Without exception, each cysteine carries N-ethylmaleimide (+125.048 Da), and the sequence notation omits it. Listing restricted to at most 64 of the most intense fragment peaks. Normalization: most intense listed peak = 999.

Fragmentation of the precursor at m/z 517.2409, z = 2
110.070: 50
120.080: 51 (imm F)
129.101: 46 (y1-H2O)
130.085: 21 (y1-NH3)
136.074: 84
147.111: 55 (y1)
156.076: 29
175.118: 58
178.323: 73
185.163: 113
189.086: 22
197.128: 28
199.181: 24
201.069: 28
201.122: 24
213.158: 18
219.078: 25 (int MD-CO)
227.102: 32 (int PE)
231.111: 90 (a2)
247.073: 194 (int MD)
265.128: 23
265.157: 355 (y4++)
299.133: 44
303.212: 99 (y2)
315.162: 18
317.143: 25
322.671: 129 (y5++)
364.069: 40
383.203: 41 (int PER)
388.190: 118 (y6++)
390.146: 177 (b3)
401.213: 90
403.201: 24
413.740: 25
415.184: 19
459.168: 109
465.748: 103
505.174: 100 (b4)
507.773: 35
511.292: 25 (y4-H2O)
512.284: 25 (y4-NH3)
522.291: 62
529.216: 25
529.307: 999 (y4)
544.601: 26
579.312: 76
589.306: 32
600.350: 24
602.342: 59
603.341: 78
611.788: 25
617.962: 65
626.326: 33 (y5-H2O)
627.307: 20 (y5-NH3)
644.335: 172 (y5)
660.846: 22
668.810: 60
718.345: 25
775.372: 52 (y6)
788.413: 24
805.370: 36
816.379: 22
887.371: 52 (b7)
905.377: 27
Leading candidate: (-17.03)-QFMDPERK
Probability: 0.99
Elemental formula: C45H68N12O14S | Share of listed intensity explained: 62% | Bonds covered: 5 of 7 | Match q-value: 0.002 | Neutral mass: 1032.467 Da | Order not shown by the fragments: Q1-F2, P5-E6

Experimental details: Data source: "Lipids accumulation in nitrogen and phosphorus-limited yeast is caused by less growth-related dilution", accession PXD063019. The study covers Yarrowia lipolytica and Rhodotorula toruloides. Protease: trypsin. Dissociation method: HCD.